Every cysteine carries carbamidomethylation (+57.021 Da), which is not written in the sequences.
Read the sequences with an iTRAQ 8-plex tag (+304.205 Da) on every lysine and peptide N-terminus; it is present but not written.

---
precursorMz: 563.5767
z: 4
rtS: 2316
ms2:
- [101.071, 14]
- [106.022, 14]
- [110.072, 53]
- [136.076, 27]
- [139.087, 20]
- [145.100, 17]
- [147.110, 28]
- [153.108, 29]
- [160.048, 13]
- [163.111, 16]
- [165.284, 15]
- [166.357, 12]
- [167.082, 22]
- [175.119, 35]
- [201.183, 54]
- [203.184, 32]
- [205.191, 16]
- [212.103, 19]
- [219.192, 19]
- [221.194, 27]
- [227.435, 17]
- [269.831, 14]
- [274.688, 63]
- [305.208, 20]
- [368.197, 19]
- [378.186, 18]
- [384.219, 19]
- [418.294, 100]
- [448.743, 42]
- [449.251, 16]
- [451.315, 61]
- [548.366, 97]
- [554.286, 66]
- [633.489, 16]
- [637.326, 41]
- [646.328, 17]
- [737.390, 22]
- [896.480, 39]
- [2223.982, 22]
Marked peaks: b1 at 418.294, y2 at 548.366, b7^2+ at 554.286, y2^2+ at 274.688, y1 at 451.315, immonium H at 110.072, b5^2+ at 448.743, b9-H2O^2+ at 637.326, b5 at 896.480, b11-H2O^2+ at 737.390, int PN at 212.103, b4^2+ at 384.219, b9^2+ at 646.328
Sequence: IPDHEPNPSVTIVPK
Estimated probability: 99%
Modifications: only the fixed ones; Formula: C88[13C]14H167N25[15N]2O29; Mass error: -2.5 ppm; Backbone bonds with an ion: 7 of 14; Source protein: Ribosome-binding protein 1 (RRBP1, A0A452FQ35); Protein positions: 83-97; Organism: Capra hircus; Observed mass: 2250.278 Da; Stretches of unproven order: P2-H4, P6-N7, P8-S9, V10-V13

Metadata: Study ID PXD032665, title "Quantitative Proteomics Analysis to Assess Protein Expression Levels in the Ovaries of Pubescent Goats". Organism: Capra hircus. Sample details: strain: Anhui white goat; material: ovary; itraq mix: prepubertal and pubertal ovaries. The sample was digested using trypsin. Instrument: Q Exactive HF.